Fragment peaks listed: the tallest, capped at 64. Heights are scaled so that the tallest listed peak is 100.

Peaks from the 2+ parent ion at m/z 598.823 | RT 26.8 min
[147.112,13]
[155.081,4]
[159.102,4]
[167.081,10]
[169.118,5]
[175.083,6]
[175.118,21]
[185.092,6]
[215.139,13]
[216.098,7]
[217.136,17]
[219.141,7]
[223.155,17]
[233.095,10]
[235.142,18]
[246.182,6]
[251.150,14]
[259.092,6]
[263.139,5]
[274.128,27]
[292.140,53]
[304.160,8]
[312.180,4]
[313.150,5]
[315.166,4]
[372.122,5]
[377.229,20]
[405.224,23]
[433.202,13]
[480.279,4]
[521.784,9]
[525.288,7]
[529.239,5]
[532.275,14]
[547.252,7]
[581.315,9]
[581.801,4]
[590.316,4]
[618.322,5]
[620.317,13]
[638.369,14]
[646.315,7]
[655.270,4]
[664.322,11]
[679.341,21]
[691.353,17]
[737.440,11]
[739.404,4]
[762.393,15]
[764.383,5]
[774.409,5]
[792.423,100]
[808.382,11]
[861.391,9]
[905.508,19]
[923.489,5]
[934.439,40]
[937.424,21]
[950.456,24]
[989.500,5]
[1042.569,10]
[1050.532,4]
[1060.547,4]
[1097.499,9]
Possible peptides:
* GPHIPNTSFVK - 0.99
Modified residues: none
Matched intensity: 45%
Ion assignments: 792.423: y7; 292.140: b3; 934.439: b9-17; 274.128: b3-18; 405.224: b4; 377.229: a4; 905.508: y8; 147.112: y1; 1042.569: y9; 521.784: y9^2+; 547.252: int(PNTSF); 646.315: int(PNTSFV); 246.182: y2; 313.150: int(PNT); 774.409: y7-18; 590.316: precursor-17^2+; 480.279: y4; 155.081: b2; 1050.532: b10

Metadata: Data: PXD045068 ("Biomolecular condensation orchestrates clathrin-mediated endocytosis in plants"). Material from Arabidopsis thaliana was analysed. Protease: trypsin. Acquisition instrument: Q Exactive.